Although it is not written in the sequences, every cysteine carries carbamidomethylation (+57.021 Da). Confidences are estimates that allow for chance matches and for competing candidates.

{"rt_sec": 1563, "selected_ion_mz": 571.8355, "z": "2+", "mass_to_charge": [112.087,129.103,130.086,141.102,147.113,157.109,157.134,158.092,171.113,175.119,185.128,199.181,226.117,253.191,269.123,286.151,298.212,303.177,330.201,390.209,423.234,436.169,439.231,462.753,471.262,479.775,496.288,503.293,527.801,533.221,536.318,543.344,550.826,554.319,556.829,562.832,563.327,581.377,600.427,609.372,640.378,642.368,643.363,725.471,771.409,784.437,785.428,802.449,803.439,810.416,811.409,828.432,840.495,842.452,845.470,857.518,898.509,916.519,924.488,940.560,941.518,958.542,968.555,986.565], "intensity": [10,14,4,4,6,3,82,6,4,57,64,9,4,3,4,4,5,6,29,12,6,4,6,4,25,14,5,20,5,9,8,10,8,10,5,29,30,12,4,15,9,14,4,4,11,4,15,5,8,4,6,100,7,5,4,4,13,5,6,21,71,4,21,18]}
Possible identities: {"ALLGERLSQR": "99%"}
Modified residues: none | Elemental formula: C48H87N17O15 | Share of listed intensity explained: 74% | Order taken from the database: G4-E5
Fragment matches:
- 112.087: immonium R-NH3
- 157.109: y_1-H2O
- 157.134: a_2
- 158.092: y_1-NH3
- 171.113: int LG
- 175.119: y_1
- 185.128: b_2
- 286.151: y_2-NH3
- 298.212: b_3
- 303.177: y_2
- 330.201: y_5^2
- 390.209: y_3
- 423.234: y_7^2
- 471.262: y_8-NH3^2
- 479.775: y_8^2
- 503.293: y_4
- 527.801: y_9-NH3^2
- 536.318: y_9^2
- 562.832: precursor-H2O^2
- 563.327: precursor-NH3^2
- 640.378: b_6
- 642.368: y_5-NH3
- 771.409: y_6-NH3
- 828.432: y_7-NH3
- 840.495: b_8
- 940.560: a_9
- 941.518: y_8-NH3
- 958.542: y_8
- 968.555: b_9

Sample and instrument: Conditions of this sample: run type: standard. MS2 fragmentation method: HCD. No biological sample was used; the peptides were synthesised.